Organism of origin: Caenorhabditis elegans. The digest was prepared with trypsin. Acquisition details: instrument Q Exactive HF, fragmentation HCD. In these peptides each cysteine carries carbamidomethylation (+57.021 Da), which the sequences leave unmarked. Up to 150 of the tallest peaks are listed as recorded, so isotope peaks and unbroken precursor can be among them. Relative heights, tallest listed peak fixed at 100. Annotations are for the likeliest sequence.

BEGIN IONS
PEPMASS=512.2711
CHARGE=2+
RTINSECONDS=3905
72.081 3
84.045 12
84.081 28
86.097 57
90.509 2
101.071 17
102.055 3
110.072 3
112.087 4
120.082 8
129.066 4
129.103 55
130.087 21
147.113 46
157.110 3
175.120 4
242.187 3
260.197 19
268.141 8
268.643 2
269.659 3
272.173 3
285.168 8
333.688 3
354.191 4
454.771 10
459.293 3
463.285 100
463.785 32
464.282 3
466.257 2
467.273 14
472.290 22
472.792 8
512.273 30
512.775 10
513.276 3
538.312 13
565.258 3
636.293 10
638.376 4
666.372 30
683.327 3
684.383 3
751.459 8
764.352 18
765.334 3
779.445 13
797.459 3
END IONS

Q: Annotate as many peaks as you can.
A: 463.285 (p-H3PO4^2) | 86.097 (L/I immonium) | 129.103 (y1-H2O) | 147.113 (y1) | 463.785 (p-H3PO4^2 M+1) | 512.273 (p^2) | 666.372 (b6-H3PO4) | 84.081 (K-NH3 immonium) | 130.087 (y1-NH3) | 260.197 (y2) | 764.352 (b6) | 101.071 (Q immonium) | 467.273 (b4-H3PO4) | 538.312 (b5-H3PO4) | 779.445 (b7-H3PO4) | 84.045 (Q-NH3 immonium) | 512.775 (p^2 M+1) | 636.293 (b5) | 285.168 (b2) | 268.141 (b2-NH3) | 112.087 (R-NH3 immonium) | 354.191 (b3-H3PO4) | 242.187 (y2-H2O) | 333.688 (b6-H3PO4^2) | 565.258 (b4) | 513.276 (p^2 M+2) | 459.293 (y4) | 269.659 (b5-H3PO4^2)

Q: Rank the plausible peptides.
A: RQS(ph)LAQLK (very high)

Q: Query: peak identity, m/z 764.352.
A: m/z 764.352 = b6; the first 6 residues (RQSLAQ), charge 1+.

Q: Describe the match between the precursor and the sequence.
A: The computed m/z is 512.2710; the error is therefore +0.2 ppm.

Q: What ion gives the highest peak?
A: m/z 463.285 is labelled p-H3PO4^2, which refers to the whole peptide after loss of phosphoric acid.